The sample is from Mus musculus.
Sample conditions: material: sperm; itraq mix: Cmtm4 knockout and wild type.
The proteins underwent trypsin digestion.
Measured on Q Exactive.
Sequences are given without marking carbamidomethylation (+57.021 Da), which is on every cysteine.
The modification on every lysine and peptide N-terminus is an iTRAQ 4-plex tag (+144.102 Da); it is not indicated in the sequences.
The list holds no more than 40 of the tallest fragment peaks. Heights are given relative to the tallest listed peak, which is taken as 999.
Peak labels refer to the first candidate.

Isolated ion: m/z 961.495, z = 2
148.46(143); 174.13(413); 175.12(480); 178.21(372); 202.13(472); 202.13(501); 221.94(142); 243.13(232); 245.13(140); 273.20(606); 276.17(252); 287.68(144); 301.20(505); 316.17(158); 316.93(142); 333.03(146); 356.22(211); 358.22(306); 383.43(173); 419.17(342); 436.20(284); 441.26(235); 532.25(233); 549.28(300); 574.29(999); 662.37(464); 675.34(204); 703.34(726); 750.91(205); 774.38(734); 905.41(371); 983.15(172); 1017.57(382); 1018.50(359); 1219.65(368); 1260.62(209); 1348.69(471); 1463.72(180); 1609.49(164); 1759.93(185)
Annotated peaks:
175.12: y1
276.17: y2
436.20: y3
549.28: y4
662.37: y5
1017.57: y8
1219.65: y10
1348.69: y11
1463.72: y12
202.13: b1
301.20: b2
358.22: b3
574.29: b5
703.34: b6
774.38: b7
905.41: b8
1018.50: b9
1260.62: b11
419.17: y3-NH3
532.25: y4-NH3
441.26: b4-H2O
174.13: a1
273.20: a2
675.34: a6
243.13: internal-IE
245.13: internal-ML
316.17: internal-AML
356.22: internal-LIE
Possible sequences:
#1 GVGTDEAMLIEILCTR - 0.99
PTMs: only the fixed ones
Theoretical neutral mass: 1920.9771 Da
Matched intensity: 81%